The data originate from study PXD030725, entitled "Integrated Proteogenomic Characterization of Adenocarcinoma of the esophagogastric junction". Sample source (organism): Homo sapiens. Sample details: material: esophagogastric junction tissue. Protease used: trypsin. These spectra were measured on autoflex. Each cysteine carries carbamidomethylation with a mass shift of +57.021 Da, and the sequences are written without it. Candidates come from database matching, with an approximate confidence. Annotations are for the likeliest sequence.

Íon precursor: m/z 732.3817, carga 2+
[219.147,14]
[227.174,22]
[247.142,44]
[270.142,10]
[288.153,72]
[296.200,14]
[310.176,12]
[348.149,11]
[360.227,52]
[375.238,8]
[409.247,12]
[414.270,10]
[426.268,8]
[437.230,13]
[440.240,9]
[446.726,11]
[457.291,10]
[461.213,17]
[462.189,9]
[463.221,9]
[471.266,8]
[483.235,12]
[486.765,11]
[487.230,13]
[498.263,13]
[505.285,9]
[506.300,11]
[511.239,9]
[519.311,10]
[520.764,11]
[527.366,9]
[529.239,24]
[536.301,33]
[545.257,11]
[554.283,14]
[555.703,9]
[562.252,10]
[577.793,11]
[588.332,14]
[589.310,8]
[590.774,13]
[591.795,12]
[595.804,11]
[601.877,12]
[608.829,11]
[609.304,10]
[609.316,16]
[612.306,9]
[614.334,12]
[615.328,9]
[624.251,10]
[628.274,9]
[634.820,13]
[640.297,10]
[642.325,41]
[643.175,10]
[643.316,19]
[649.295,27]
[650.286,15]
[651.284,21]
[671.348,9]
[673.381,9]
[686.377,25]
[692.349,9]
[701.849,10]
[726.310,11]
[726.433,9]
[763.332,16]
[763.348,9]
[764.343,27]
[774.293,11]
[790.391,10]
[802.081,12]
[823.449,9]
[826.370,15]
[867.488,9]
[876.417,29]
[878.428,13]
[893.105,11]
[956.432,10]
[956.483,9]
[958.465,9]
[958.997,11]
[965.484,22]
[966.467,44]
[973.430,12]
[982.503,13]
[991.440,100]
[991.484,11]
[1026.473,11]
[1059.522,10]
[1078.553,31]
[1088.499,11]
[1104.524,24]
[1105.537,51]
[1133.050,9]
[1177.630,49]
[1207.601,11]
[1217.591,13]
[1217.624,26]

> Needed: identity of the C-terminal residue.
F = phenylalanine.

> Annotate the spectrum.
| m/z | ion |
|---|---|
| 461.213 | y4 |
| 562.252 | y5 +T |
| 649.295 | y6 +S |
| 763.332 | y7 +N |
| 876.417 | y8 +L |
| 991.440 | y9 +D |
| 1104.524 | y10 +I |
| 1217.624 | y11 +L |
| 609.316 | y11^2+ |
| 247.142 | b2 +VF |
| 360.227 | b3 +L |
| 588.332 | b5 +ID |
| 973.430 | y9-H2O |
| 487.230 | y9-H2O^2+ |
| 219.147 | a2 |

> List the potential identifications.
VFLIDLNSTHGTF
Chance of being right: 99%